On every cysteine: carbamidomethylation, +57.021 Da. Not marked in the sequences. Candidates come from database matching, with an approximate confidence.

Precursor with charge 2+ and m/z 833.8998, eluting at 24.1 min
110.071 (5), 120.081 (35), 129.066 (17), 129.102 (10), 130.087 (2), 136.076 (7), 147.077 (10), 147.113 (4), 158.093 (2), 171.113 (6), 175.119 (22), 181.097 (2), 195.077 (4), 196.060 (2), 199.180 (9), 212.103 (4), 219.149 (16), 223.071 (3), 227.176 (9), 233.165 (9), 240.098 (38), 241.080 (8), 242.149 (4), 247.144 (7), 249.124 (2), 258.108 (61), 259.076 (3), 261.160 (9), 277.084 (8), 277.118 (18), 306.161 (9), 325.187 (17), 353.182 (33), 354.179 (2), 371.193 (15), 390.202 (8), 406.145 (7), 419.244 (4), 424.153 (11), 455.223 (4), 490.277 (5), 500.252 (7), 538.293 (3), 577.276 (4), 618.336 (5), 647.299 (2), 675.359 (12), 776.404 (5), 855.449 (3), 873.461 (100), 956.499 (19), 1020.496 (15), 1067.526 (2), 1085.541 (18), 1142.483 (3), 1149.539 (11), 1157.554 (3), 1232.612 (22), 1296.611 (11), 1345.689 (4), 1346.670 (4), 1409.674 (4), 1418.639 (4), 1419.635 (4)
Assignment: EQIFEM(+15.99)PTGGAAIMR (very high, 99%)
Mods: oxidation on M6 | Molecular formula: C71H115N19O23S2 | Calculated mass: 1665.7855 Da | Intensity explained: 80% | Bonds covered: 12 of 14 | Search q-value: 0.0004 | Observed mass: 1665.785 Da | Residues whose order the peaks leave open: E1-Q2, G10-A11
Identified fragments:
immonium F 120.081
int. GA 129.066
y1-NH3 158.093
y1 175.119
int. IF-CO 233.165
b2-H2O 240.098
b2-NH3 241.080
int. QI 242.149
int. FE-CO 249.124
b2 258.108
int. EM(+15.99)-H2O 259.076
int. IF 261.160
int. EM(+15.99) 277.084
int. FE 277.118
y2 306.161
b3-H2O 353.182
b3 371.193
int. IFE 390.202
int. FEM(+15.99)-H2O 406.145
y3 419.244
int. FEM(+15.99) 424.153
int. PTGGAA 455.223
y4 490.277
b4-H2O 500.252
y6 618.336
b5 647.299
y7 675.359
y8 776.404
y9-H2O 855.449
y9 873.461
y10-CH4SO 956.499
y10 1020.496
y11-CH4SO 1085.541
y11 1149.539
y12-CH4SO 1232.612
y12 1296.611
y13-CH4SO 1345.689
y13 1409.674

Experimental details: The protease here was trypsin. The experiment used Q Exactive as its mass spectrometer.